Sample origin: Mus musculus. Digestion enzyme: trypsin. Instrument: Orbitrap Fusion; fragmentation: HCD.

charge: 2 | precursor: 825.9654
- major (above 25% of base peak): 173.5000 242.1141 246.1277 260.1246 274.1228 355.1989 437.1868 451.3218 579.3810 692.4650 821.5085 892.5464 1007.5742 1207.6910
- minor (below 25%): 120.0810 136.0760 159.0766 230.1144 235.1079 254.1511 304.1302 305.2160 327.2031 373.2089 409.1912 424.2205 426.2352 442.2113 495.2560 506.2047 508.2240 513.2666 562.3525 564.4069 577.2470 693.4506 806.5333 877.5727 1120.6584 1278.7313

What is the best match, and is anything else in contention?
SATLASIDAELQK(tmtpro)
Posterior probability: 0.99

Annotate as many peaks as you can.
451.3218 -> y1, 1007.5742 -> y6, 579.3810 -> y2, 692.4650 -> y3, 242.1141 -> b3-H2O, 892.5464 -> y5, 355.1989 -> b4-H2O, 821.5085 -> y4, 260.1246 -> b3, 1207.6910 -> y8, 159.0766 -> b2, 426.2352 -> b5-H2O, 305.2160 -> cleaved tag, 1120.6584 -> y7, 562.3525 -> y2-NH3, 373.2089 -> b4, 513.2666 -> b6-H2O, 1278.7313 -> y9

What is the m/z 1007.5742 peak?
Peak m/z 1007.5742 -> y6: the last 6 residues (DAELQK), charge 1+.

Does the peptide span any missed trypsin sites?
Missed sites: 0.